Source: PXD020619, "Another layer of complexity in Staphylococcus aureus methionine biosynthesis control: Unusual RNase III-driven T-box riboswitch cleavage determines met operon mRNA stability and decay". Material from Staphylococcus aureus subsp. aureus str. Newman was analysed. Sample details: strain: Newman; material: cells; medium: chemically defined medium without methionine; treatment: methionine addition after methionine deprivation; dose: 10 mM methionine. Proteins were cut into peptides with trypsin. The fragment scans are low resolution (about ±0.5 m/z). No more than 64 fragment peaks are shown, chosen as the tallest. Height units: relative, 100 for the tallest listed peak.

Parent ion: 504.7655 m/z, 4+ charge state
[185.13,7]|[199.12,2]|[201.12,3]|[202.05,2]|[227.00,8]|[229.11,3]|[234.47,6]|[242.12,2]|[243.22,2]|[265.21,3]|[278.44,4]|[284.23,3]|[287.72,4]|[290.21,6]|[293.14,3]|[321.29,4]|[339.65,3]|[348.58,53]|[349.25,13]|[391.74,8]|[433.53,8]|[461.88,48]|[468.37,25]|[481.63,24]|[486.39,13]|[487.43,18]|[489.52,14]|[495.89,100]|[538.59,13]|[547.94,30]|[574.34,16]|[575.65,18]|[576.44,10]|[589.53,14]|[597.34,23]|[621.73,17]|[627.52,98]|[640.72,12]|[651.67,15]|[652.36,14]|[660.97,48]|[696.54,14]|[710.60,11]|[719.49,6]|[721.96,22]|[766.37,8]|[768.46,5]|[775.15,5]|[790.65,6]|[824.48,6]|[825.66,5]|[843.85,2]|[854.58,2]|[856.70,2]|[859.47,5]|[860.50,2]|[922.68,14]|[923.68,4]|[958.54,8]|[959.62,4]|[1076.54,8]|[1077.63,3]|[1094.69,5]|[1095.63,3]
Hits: {"K(+8.01)NSVHYEEVPEVEFK(+8.01)R(+10.01)": 0.99}
Molecular formula: C71[13C]18H136N16[15N]8O28
Calculated mass: 2015.0323 Da
Intensity explained: 62%
Cleavages seen: 11 of 15
From protein: Uncharacterized protein (NWMN_0115, A0A0H3K6D1)
Location: 116-131
Organism: Staphylococcus aureus
Measured neutral mass: 2015.033 Da
Fragment ions:
[185.13,7] "y1"|[199.12,2] "?"|[201.12,3] "?"|[202.05,2] "?"|[227.00,8] "?"|[229.11,3] "?"|[234.47,6] "?"|[242.12,2] "?"|[243.22,2] "?"|[265.21,3] "?"|[278.44,4] "?"|[284.23,3] "?"|[287.72,4] "b5^2"|[290.21,6] "?"|[293.14,3] "?"|[321.29,4] "?"|[339.65,3] "?"|[348.58,53] "y5^2"|[349.25,13] "?"|[391.74,8] "?"|[433.53,8] "?"|[461.88,48] "y7^2"|[468.37,25] "y3"|[481.63,24] "y11^3"|[486.39,13] "?"|[487.43,18] "?"|[489.52,14] "b8-18^2"|[495.89,100] "?"|[538.59,13] "?"|[547.94,30] "b9^2"|[574.34,16] "b5"|[575.65,18] "y9^2"|[576.44,10] "?"|[589.53,14] "y14^3"|[597.34,23] "y4"|[621.73,17] "?"|[627.52,98] "y15^3"|[640.72,12] "y10^2"|[651.67,15] "?"|[652.36,14] "?"|[660.97,48] "b11^2"|[696.54,14] "y5"|[710.60,11] "b12^2"|[719.49,6] "b6-18"|[721.96,22] "y11^2"|[766.37,8] "?"|[768.46,5] "?"|[775.15,5] "b13^2"|[790.65,6] "y12^2"|[824.48,6] "?"|[825.66,5] "?"|[843.85,2] "?"|[854.58,2] "?"|[856.70,2] "?"|[859.47,5] "?"|[860.50,2] "?"|[922.68,14] "y7"|[923.68,4] "y7+i"|[958.54,8] "?"|[959.62,4] "?"|[1076.54,8] "b9-18"|[1077.63,3] "b9-18+i"|[1094.69,5] "b9"|[1095.63,3] "b9+i"